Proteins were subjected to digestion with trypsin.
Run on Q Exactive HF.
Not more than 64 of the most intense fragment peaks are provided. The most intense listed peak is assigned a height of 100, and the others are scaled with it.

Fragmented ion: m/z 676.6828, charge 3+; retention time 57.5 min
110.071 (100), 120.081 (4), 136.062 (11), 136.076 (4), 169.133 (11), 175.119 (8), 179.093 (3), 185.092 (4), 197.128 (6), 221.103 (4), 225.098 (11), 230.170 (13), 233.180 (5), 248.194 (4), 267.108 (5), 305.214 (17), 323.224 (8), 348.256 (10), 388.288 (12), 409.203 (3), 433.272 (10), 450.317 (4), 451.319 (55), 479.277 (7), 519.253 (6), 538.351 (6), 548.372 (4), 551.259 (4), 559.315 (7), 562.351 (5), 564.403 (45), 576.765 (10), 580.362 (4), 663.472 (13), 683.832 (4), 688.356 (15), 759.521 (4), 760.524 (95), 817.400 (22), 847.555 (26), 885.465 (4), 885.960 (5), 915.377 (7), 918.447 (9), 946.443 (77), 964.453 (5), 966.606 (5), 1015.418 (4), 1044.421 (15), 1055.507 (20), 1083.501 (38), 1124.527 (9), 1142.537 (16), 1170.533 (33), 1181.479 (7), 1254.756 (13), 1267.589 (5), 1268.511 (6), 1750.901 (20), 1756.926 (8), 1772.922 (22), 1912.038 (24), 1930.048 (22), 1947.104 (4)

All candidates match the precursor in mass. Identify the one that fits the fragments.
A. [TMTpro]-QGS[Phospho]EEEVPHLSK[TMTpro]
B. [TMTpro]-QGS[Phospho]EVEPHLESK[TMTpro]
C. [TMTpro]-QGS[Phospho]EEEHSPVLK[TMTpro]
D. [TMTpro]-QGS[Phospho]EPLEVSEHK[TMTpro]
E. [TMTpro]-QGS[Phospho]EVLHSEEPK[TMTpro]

C fits best.

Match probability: 99%
Peak labels: imm. H 110.071; internal-PV-28 169.133; internal-SP 185.092; internal-PV 197.128; internal-HS 225.098; internal-EH 267.108; intact tag 305.214; b(1) 433.272; y(1) 451.319; b(3)-98 559.315; y(2) 564.403; y(3) 663.472; b(10)-98^2+ 683.832; b(4)-98 688.356; y(4) 760.524; b(5)-98 817.400; y(5) 847.555; b(5) 915.377; b(6)-98 946.443; y(6)-18 966.606; b(6) 1044.421; b(7)-98 1083.501; b(8)-98 1170.533; b(7) 1181.479; b(9)-98 1267.589; b(8) 1268.511